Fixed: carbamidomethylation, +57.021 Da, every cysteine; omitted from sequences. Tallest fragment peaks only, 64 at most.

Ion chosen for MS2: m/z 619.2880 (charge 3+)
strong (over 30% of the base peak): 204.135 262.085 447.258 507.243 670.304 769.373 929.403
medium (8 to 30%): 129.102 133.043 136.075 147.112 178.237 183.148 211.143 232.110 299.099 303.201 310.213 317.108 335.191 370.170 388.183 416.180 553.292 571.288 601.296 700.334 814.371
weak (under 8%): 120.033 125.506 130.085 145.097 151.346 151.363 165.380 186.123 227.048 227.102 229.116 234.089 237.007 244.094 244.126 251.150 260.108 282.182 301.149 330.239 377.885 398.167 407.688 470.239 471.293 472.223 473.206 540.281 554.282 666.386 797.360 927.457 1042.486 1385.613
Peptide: TCPIVENICVYGDSTK
Estimated confidence: 99%
Lower-ranked matches: none found
Mods: only the fixed ones
Theoretical neutral mass: 1854.8492 Da
Matched intensity: 55%
Cleavages seen: 11 of 15
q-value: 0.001
Protein: long-chain-fatty-acid--CoA ligase (LOC113493061, A0A7E5VEC6)
Position in protein: 605-620
Species: Trichoplusia ni
Neutral mass: 1854.842 Da
Explained peaks:
  129.102 y1-H2O
  130.085 y1-NH3
  133.043 immonium C(cam)
  136.075 immonium Y
  147.112 y1
  183.148 PI-CO internal
  211.143 PI internal
  229.116 VE internal
  232.110 CV-CO internal
  234.089 a2
  244.094 EN internal
  260.108 CV internal
  262.085 b2
  310.213 PIV internal
  335.191 y3
  470.239 CPIV internal
  472.223 b4
  507.243 y5
  571.288 b5
  670.304 y6
  700.334 b6
  769.373 y7
  797.360 b7-NH3
  814.371 b7
  927.457 b8
  929.403 y8
  1042.486 y9

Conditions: The study covers Spodoptera frugiperda and Trichoplusia ni. Sample details: strain: High Five; material: cells; extract: tryptic peptides, high pH reversed-phase prefractionated; method: MaxQuant Andromeda peak list, HCD FTMS. Digestion protease: trypsin. Fragments with a clear isotope pattern were recalculated as singly charged ions.